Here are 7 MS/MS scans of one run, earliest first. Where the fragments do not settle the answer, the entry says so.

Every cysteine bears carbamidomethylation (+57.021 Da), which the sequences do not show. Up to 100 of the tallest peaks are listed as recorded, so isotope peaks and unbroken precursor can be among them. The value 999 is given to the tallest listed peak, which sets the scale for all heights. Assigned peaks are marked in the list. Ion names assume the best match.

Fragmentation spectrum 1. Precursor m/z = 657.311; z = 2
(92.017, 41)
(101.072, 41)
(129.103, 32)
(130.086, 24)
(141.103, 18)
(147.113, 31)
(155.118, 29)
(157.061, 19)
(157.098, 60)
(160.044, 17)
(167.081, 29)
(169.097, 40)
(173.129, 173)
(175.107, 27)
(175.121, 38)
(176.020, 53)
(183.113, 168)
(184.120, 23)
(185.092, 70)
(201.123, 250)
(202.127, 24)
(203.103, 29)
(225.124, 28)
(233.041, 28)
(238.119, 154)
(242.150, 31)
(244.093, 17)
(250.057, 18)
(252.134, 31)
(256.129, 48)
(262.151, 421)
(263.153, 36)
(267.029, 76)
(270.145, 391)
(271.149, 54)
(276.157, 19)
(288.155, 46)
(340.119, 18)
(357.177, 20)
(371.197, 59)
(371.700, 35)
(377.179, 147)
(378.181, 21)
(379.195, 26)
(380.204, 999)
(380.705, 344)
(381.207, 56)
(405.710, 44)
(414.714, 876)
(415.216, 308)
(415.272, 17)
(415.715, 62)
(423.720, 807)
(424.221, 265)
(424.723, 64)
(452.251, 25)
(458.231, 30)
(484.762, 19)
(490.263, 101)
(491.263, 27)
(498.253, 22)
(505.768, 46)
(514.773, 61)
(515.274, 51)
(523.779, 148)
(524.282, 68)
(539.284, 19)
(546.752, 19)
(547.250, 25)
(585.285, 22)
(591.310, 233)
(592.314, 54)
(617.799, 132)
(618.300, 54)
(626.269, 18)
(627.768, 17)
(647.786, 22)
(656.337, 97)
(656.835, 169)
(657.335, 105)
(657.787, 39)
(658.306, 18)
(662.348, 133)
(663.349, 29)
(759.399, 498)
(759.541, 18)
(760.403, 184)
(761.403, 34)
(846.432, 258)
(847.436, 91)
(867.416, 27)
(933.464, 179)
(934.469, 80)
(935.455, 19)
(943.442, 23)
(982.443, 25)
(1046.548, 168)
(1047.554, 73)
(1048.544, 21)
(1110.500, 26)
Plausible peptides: unknown

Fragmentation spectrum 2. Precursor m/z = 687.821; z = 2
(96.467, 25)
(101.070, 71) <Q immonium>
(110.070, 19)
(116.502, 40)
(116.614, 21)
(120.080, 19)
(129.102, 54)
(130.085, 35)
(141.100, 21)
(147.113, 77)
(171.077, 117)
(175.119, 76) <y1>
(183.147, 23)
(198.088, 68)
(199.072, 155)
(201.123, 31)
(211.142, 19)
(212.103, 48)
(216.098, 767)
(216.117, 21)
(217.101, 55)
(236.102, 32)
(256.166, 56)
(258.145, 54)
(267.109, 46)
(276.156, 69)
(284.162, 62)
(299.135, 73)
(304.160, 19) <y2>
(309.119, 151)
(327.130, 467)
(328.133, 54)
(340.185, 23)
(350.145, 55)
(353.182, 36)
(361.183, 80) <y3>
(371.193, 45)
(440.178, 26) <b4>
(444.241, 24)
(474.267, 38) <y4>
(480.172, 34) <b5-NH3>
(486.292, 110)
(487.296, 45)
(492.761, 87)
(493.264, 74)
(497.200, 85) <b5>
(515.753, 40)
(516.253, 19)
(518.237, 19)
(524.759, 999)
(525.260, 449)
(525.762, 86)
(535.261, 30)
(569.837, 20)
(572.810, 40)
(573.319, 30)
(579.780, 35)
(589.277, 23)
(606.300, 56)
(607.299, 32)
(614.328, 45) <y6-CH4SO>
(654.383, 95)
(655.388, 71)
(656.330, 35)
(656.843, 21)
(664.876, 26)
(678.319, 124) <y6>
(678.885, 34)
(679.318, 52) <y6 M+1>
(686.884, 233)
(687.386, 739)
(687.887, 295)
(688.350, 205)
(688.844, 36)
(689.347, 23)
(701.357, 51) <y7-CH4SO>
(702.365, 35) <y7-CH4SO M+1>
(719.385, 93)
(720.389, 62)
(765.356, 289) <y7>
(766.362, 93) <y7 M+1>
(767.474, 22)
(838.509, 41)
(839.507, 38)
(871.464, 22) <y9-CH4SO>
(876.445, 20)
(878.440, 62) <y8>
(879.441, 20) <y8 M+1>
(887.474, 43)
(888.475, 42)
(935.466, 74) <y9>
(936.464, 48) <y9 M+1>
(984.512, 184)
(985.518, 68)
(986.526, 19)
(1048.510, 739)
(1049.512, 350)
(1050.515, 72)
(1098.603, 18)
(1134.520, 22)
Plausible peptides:
1. [Acetyl]-DGQPGLSGM[Oxidation]LGER: 0.30
2. another sequence or form: 0.70

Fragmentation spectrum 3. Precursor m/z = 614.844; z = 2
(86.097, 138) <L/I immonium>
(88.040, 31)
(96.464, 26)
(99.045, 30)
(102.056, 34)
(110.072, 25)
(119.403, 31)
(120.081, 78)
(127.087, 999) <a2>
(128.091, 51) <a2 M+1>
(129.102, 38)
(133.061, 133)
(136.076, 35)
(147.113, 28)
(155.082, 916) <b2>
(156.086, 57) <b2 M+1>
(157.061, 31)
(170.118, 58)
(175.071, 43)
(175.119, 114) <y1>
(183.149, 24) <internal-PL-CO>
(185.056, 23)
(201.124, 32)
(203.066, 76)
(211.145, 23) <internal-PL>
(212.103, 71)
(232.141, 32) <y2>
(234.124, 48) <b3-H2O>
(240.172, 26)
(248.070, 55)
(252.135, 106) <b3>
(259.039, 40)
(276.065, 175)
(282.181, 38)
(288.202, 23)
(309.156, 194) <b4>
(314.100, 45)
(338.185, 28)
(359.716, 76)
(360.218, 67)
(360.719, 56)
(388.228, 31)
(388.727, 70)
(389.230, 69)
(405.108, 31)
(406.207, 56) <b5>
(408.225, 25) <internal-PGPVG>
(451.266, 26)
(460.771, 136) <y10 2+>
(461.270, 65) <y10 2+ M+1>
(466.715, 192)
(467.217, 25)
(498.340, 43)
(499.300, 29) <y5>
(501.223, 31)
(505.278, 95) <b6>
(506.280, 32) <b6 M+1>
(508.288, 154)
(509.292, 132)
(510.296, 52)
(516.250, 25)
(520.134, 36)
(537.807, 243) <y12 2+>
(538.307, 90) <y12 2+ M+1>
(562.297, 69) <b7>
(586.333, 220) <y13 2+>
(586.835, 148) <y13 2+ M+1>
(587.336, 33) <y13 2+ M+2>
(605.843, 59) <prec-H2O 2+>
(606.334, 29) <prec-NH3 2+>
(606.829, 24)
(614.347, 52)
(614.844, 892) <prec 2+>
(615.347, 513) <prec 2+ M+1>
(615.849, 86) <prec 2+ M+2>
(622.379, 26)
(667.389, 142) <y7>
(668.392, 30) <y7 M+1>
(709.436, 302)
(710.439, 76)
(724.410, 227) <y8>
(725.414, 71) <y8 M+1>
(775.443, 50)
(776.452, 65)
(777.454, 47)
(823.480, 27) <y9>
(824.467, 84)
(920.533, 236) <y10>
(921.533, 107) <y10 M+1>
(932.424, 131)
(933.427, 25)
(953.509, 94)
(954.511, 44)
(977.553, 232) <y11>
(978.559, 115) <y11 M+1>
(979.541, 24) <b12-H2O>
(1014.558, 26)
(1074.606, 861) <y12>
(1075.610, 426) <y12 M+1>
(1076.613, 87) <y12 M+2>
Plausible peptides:
1. GPPGPVGPAGPLGR: 0.99
Modified residues: none | Calculated monoisotopic mass: 1227.6724 Da

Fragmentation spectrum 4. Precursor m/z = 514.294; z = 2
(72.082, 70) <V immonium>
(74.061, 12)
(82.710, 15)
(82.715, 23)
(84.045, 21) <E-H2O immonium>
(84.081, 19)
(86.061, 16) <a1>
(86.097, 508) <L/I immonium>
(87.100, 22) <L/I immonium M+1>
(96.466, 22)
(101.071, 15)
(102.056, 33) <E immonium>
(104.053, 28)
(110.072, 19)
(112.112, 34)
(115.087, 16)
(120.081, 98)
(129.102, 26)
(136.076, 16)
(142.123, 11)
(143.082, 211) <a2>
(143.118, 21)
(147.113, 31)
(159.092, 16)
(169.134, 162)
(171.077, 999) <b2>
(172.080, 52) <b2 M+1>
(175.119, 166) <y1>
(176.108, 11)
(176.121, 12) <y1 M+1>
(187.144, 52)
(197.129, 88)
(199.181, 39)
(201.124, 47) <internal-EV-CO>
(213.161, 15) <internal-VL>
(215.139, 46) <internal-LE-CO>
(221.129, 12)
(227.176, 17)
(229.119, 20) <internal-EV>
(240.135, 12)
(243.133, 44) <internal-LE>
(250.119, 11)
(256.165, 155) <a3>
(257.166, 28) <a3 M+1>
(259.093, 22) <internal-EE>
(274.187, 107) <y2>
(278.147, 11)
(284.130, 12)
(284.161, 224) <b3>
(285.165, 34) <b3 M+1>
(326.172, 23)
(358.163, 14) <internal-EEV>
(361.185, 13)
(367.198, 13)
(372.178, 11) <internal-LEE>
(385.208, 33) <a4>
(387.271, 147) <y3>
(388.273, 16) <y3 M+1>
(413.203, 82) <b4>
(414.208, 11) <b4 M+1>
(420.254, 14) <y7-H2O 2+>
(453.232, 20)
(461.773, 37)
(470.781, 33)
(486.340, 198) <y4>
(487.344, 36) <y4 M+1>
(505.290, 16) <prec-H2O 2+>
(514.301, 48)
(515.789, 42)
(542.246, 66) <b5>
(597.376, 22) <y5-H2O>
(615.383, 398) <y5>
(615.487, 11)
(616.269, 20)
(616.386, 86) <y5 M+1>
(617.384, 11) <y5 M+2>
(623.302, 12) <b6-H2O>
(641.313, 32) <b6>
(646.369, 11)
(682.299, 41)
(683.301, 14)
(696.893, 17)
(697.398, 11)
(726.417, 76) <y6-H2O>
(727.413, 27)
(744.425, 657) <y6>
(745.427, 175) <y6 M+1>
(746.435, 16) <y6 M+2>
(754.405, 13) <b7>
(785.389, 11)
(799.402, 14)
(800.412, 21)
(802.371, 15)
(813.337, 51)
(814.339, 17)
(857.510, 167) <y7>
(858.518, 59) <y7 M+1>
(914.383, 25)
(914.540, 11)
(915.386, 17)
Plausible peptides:
1. [Delta:H(2)C(2)]-SGLEEVLVR: 0.85
2. another sequence or form: 0.15
Modified residues: an acetaldehyde adduct on the N-terminus | Calculated monoisotopic mass: 1026.5710 Da

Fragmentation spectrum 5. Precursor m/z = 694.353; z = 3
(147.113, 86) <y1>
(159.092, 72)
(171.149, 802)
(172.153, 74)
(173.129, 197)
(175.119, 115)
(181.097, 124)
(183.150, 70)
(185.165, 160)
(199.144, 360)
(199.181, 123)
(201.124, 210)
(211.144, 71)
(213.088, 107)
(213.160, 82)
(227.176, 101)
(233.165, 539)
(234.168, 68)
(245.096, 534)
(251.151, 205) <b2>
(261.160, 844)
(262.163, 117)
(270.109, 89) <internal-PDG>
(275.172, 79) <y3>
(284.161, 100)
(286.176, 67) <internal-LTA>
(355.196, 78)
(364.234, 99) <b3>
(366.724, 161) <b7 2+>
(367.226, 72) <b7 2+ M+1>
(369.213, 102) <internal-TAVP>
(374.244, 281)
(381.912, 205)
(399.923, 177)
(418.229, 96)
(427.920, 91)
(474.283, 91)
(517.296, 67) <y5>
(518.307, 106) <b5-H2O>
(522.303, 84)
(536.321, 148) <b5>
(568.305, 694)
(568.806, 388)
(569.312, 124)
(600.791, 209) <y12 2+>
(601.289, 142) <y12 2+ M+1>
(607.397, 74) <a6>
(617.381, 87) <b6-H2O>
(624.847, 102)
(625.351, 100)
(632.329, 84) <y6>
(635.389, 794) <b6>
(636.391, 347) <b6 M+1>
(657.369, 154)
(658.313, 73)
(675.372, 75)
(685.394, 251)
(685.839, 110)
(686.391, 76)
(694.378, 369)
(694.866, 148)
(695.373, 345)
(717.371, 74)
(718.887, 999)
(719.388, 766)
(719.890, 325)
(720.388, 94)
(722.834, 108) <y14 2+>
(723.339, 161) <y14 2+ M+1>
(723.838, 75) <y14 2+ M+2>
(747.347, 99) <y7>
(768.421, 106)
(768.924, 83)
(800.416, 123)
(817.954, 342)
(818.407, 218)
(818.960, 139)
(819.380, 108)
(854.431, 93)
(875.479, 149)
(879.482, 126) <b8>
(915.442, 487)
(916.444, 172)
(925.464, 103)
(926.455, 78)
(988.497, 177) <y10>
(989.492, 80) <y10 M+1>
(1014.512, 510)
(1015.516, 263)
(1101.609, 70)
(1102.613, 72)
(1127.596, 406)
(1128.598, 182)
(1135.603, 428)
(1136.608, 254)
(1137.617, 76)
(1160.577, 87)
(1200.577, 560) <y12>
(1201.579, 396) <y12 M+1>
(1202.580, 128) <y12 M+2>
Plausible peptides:
1. LHLTAVPM[Oxidation]PDGLADDIEAGK picked at isotope +2: 0.90
2. LHLTAVP[Oxidation]MPDGLADDIEAGK picked at isotope +2: 0.10
Localization is not certain.
Modified residues: oxidation on M8 | Calculated monoisotopic mass: 2078.0354 Da

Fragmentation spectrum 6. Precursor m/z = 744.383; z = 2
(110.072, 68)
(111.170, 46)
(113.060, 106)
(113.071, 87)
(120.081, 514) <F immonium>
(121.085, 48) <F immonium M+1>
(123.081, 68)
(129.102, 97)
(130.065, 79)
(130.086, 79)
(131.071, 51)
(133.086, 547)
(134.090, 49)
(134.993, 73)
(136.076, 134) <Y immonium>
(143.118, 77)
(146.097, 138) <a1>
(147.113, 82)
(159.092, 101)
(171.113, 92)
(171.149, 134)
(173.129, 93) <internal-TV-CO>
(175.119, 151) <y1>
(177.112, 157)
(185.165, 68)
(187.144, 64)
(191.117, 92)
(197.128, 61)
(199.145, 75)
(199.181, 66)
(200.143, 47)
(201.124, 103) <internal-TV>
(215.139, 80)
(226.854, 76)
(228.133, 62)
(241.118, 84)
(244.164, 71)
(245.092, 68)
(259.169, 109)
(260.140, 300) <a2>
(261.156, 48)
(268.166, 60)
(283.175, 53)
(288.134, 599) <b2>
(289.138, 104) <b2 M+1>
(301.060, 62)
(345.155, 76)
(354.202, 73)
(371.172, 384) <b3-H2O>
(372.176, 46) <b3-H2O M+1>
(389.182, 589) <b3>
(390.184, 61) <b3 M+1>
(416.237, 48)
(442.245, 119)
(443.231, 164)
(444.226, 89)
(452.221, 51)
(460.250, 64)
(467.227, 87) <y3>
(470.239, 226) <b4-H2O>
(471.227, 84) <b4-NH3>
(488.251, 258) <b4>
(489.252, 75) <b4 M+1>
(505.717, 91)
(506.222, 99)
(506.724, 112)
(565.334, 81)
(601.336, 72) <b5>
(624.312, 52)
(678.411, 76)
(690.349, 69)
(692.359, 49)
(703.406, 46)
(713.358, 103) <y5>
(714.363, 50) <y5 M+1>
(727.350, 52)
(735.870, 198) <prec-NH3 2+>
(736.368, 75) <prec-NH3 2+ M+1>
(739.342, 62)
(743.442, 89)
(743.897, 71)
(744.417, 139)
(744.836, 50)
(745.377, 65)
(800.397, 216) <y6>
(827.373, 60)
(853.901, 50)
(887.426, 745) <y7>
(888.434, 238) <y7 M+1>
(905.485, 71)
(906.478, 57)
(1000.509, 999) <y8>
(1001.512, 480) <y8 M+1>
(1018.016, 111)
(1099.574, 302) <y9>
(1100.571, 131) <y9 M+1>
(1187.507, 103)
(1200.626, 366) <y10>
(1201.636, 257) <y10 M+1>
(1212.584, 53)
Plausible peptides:
1. [Delta:H(2)C(2)]-FNTVLSSFVYER: 0.80
2. another sequence or form: 0.20

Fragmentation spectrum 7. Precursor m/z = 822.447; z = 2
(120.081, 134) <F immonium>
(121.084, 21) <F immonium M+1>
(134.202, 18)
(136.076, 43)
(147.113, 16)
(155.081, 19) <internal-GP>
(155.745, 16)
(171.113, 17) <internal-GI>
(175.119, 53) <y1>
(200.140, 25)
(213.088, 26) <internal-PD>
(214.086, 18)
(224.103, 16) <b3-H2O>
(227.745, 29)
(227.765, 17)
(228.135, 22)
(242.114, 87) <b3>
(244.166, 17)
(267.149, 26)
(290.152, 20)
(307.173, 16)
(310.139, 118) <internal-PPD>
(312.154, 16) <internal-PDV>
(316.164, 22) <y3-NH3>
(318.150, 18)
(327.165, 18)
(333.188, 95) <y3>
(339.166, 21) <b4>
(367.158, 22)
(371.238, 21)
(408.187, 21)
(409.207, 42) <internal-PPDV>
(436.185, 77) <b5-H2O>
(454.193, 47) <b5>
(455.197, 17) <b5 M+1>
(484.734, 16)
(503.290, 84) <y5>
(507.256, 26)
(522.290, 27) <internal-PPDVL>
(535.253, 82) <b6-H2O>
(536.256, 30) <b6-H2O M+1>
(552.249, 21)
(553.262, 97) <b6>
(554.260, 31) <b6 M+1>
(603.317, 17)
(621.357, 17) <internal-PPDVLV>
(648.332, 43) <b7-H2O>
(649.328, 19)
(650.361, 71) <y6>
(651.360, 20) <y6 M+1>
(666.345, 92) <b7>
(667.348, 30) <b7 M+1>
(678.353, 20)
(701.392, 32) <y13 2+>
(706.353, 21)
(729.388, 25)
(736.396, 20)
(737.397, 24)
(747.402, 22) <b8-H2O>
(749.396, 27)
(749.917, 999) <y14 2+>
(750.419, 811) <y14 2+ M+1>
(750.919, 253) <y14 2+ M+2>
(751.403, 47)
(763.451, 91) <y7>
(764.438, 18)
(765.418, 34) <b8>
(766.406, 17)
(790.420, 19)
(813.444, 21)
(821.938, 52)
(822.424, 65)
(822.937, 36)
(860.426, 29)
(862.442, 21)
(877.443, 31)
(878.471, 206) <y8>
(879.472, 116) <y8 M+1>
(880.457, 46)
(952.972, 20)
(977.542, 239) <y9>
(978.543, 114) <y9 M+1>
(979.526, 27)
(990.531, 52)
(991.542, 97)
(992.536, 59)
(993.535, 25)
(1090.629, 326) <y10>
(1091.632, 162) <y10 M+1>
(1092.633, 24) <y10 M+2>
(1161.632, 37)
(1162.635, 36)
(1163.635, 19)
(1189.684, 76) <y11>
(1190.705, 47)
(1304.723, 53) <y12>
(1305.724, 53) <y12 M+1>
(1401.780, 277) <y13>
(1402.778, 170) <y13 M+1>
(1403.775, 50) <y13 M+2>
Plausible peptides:
1. SGPPDVLVDLFGISAR picked at isotope +1: 0.99
Modified residues: none | Calculated monoisotopic mass: 1641.8726 Da

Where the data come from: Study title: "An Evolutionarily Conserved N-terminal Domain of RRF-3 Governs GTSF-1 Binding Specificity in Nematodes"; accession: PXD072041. Species in the dataset: Caenorhabditis briggsae and Pristionchus pacificus. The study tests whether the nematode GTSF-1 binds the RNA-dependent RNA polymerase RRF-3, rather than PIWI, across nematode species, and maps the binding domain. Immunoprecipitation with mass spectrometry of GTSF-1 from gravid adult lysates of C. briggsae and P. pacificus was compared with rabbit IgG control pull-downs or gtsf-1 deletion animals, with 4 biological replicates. Sample conditions: material: whole animals (gravid adults); genotype: wild type; treatment: IgG control (rabbit IgG); time: adult; extract: immunoprecipitation. Cleavage enzyme: trypsin. Tandem mass spectra were obtained on Q Exactive Plus by means of HCD fragmentation.